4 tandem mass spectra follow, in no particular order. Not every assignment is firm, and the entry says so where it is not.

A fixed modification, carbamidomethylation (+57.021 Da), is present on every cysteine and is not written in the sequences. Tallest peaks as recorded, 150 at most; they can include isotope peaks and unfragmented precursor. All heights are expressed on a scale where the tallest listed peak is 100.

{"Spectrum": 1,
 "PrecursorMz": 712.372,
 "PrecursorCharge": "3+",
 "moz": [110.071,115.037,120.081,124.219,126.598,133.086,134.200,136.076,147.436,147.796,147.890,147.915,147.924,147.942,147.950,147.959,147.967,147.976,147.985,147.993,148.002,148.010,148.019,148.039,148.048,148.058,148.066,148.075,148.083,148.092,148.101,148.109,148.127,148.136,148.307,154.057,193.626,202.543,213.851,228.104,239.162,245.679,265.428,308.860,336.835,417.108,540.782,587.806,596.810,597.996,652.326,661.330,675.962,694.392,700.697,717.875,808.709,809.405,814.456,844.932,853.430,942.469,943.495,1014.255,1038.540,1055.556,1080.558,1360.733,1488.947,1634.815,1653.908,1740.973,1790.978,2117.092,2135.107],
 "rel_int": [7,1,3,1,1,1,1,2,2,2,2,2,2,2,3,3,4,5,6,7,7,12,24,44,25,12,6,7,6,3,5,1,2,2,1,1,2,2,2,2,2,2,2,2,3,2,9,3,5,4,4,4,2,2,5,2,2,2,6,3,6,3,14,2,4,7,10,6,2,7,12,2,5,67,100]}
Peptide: ENTHFTVLIHELAEAFQK[Label:13C(6)15N(2)], 0.99
Mods: a heavy SILAC label on K18
Formula: C91[13C]6H147N23[15N]2O29
Share of listed intensity explained: 40%
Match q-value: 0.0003
Source protein: Chitinase-3-like protein 2 (CHI3L2, Q15782)
Residues: 151-168
Fragment matches:
- 814.456: y7
- 943.495: y8 +E
- 1080.558: y9 +H
- 540.782: y9 2+
- 1653.908: y14
- 1790.978: y15 +H
- 942.469: b8
- 1055.556: b9 +I
- 596.810: b10 2+ +H
- 661.330: b11 2+ +E
- 717.875: b12 2+ +L
- 1634.815: b14 +AE
- 853.430: b15 2+ +A
- 694.392: y12-H2O 2+
- 1038.540: b9-NH3
- 587.806: b10-H2O 2+
- 652.326: b11-H2O 2+
- 809.405: b14-NH3 2+
- 2135.107: precursor
- 110.071: imm H
- 120.081: imm F

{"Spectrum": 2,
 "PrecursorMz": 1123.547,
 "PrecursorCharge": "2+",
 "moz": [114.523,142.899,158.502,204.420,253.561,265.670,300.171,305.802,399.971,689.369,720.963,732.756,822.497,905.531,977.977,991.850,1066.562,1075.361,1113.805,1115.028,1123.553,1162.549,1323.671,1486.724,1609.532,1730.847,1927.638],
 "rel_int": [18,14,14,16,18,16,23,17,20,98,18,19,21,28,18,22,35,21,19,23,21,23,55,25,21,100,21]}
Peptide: IWSEPFYQETYLPYMIR[Label:13C(6)15N(4)], 0.90
Mods: a heavy SILAC label on R17
Formula: C102[13C]6H150N18[15N]4O28S
Share of listed intensity explained: 51%
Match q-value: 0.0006
Source protein: DNA-dependent protein kinase catalytic subunit (PRKDC, P78527)
Residues: 3030-3046
Fragment matches:
- 689.369: y5
- 1066.562: y8 +TYL
- 1323.671: y10 +QE
- 1486.724: y11 +Y
- 1730.847: y13 +PF
- 300.171: b2 +IW
- 1115.028: precursor-NH3 2+
- 1123.553: precursor 2+

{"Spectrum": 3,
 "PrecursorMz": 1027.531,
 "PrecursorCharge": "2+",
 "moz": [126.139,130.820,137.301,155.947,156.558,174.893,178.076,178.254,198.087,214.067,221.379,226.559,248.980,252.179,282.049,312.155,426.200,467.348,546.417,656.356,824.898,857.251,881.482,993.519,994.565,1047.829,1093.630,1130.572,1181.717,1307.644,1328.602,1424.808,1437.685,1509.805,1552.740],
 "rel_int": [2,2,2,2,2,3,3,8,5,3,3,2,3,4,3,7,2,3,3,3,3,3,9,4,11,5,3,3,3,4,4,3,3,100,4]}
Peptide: ESLSQPGDFVLSVLSDQPK[Label:13C(6)15N(2)], 0.90
Mods: a heavy SILAC label on K19
Formula: C84[13C]6H144N20[15N]2O32
Share of listed intensity explained: 59%
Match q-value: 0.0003
Source protein: Tyrosine-protein phosphatase non-receptor type 6 (PTPN6, P29350)
Residues: 137-155
Fragment matches:
- 252.179: y2 +PK[Label:13C(6)15N(2)]
- 881.482: y8
- 994.565: y9 +L
- 1093.630: y10 +V
- 1509.805: y14
- 312.155: b3-H2O

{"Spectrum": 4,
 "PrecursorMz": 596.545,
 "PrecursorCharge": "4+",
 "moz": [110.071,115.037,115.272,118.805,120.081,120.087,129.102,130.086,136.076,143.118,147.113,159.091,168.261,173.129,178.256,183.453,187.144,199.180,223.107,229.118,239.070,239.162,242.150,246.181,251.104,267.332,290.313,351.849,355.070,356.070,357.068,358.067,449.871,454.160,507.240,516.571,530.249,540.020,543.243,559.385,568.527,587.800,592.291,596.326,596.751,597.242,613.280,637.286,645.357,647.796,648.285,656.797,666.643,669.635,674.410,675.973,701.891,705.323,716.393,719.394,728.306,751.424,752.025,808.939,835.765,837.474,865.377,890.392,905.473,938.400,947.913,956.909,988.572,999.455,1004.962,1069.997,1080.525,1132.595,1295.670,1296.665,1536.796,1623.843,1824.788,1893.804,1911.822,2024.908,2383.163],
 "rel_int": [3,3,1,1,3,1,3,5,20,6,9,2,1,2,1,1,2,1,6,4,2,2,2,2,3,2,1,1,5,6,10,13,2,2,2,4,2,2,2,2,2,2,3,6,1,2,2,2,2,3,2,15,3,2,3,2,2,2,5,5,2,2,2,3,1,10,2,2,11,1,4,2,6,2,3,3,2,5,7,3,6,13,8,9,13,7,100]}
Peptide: unidentified

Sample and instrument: The sample analysed here came from Homo sapiens. Protease for the digest: trypsin. Source instrument: Orbitrap Fusion Lumos. The peak lists were processed by MaxQuant, which moves fragments of known charge to their 1+ m/z.